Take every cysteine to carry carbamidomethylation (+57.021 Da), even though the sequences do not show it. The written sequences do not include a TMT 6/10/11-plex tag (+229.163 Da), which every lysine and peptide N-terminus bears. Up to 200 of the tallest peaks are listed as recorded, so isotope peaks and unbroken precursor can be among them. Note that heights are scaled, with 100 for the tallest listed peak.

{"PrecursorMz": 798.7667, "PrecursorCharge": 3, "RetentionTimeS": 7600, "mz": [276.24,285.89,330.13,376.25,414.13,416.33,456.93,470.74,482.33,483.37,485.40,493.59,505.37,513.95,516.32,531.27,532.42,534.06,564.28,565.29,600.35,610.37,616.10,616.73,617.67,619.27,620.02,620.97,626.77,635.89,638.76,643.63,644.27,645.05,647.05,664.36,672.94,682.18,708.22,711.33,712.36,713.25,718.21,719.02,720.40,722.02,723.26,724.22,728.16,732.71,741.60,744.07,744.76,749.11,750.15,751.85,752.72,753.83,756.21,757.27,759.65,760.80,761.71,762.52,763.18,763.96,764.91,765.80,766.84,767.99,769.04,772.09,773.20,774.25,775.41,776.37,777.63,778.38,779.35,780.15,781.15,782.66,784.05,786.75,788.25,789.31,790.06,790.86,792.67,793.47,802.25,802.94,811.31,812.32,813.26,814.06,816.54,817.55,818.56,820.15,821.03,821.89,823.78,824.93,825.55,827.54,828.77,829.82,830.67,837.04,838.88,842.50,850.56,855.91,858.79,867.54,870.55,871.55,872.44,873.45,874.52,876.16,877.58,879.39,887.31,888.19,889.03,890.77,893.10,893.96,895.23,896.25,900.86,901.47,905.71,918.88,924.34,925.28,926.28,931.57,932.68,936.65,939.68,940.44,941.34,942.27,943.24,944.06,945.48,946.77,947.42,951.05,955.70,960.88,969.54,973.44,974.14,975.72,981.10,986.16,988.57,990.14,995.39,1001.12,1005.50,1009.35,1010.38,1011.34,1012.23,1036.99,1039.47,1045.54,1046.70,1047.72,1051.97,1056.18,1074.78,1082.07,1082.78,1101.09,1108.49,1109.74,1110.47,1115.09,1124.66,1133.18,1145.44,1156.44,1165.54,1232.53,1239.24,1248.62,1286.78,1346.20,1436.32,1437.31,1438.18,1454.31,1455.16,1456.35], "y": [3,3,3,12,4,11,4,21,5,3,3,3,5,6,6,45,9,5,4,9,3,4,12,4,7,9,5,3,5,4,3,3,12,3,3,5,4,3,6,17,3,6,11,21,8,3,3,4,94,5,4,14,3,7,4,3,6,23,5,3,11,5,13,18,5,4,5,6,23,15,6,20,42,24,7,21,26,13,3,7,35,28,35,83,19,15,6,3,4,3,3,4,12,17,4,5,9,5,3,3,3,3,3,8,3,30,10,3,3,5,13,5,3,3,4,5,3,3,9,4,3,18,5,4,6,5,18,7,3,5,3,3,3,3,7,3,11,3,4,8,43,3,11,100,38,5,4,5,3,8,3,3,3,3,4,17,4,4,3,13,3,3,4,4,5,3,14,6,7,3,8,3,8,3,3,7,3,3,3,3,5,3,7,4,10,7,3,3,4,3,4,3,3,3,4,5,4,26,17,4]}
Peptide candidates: {"ITGDPNIPAGQQTVEIDLQR": "confident"}
Modified residues: only the fixed ones
Molecular formula: C100[13C]4H173N28[15N]O35
Precursor mass error: +1.2 ppm
Source protein: F-box only protein 31 (Fbxo31, Q3TQF0)
Location: 317-336
Peak labels:
  416.33 y3 or a2
  531.27 y4
  532.42 y4 13C
  616.10 b4
  644.27 y5
  711.33 b12²⁺
  713.25 b5
  719.02 y13-H2O²⁺
  728.16 y13²⁺
  761.71 b13²⁺
  773.20 y6
  774.25 y6 13C
  784.05 y14²⁺
  811.31 b14²⁺
  827.54 b6
  872.44 y7
  873.45 y7 13C
  876.16 b15²⁺
  932.68 b16²⁺
  940.44 b7
  941.34 b7 13C
  973.44 y8
  1108.49 b9
  1165.54 b10

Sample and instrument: Species in the dataset: Homo sapiens and Mus musculus. Sample conditions: material: hippocampus; tmt channels: Ubqln2 knockout and wild type littermates mixed; method: TMT10-plex SPS-MS3, Orbitrap Fusion; fraction: 12. For digestion, trypsin was used. Dissociation method: CID. The fragment scans are low resolution (about ±0.5 m/z).